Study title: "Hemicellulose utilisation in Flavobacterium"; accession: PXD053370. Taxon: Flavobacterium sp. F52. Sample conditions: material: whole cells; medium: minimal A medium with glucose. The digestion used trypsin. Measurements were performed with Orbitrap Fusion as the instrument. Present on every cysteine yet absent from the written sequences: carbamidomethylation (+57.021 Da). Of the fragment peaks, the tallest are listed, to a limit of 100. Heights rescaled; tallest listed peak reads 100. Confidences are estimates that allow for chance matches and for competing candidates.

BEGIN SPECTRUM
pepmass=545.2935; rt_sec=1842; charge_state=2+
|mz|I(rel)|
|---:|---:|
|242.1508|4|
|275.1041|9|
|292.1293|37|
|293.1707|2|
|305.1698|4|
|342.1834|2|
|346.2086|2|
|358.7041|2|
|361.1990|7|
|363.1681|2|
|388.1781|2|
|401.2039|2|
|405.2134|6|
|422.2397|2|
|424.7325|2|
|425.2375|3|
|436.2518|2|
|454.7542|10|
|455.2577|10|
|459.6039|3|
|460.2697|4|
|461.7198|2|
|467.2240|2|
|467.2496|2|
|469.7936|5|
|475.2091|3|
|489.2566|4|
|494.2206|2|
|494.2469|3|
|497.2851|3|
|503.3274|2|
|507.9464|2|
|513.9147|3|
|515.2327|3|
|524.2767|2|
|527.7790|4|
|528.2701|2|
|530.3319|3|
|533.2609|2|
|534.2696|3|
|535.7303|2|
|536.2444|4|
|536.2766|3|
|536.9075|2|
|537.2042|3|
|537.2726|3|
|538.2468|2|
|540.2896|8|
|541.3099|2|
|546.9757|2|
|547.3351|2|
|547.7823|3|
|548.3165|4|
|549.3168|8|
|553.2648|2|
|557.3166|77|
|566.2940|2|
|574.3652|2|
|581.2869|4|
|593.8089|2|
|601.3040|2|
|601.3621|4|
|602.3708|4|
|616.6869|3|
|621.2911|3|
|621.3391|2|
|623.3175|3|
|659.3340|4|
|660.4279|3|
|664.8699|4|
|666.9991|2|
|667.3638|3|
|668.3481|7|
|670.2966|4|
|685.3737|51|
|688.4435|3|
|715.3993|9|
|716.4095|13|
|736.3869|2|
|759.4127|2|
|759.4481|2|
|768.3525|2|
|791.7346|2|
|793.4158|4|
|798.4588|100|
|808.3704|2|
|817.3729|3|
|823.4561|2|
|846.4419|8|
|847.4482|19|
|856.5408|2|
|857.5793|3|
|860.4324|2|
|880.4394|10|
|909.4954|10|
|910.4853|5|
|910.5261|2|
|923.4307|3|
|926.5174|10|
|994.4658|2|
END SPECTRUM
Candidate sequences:
#1 YQIQPVWR | high
Mods: none
Molecular formula: C52H76N14O12
Monoisotopic mass: 1088.5767 Da
Bond coverage: 6 of 7
Observed mass: 1088.572 Da
Fragment matches: [(798.4588, "y6"), (557.3166, "y4"), (685.3737, "y5"), (292.1293, "b2"), (455.2577, "y7-NH3^2+"), (909.4954, "y7-NH3"), (926.5174, "y7"), (275.1041, "b2-NH3"), (540.2896, "y4-NH3"), (361.1990, "y2"), (668.3481, "y5-NH3"), (405.2134, "b3"), (242.1508, "int(QI)"), (460.2697, "y3")]